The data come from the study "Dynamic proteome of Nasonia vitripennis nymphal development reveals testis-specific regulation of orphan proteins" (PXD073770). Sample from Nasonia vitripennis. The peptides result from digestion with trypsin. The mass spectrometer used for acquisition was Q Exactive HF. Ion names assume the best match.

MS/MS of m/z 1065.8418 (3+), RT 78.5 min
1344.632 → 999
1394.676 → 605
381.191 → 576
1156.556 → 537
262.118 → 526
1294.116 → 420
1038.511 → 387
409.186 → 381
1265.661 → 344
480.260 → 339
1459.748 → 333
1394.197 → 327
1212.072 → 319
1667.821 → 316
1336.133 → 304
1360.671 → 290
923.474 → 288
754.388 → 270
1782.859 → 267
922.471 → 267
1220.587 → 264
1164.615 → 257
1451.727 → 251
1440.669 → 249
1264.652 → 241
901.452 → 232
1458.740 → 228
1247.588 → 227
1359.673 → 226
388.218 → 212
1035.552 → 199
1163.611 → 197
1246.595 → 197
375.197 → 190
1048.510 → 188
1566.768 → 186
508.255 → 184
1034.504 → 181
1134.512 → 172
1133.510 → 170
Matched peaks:
ion	m/z
y3 +NNK	375.197
y6 +HEI	754.388
y7 +F	901.452
y8 +H	1038.511
y11 +C[+57.0215]EI	1440.669
y13 +KV	1667.821
y14 +D	1782.859
y17^2 +DVV	1048.510
y19^2 +SE	1156.556
y20^2 +Q	1220.587
y21^2 +F	1294.116
y22^2 +T	1344.632
y23^2 +V	1394.197
b3 +GFG	262.118
b4 +F	409.186
b5 +V	508.255
y20-NH3^2	1212.072
y22-NH3^2	1336.133
a4	381.191
a5	480.260
Best hit: GFGFVTFQSEDVVDKVC[+57.0215]EIHFHEINNK
Match confidence: very strong, 99%
Modifications: carbamidomethylation on C17
Elemental formula: C144H211N37O44S
Monoisotopic mass: 3194.5131 Da
Error: -3.0 ppm
Bond coverage: 14 of 26
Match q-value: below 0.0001
Neutral mass: 3194.504 Da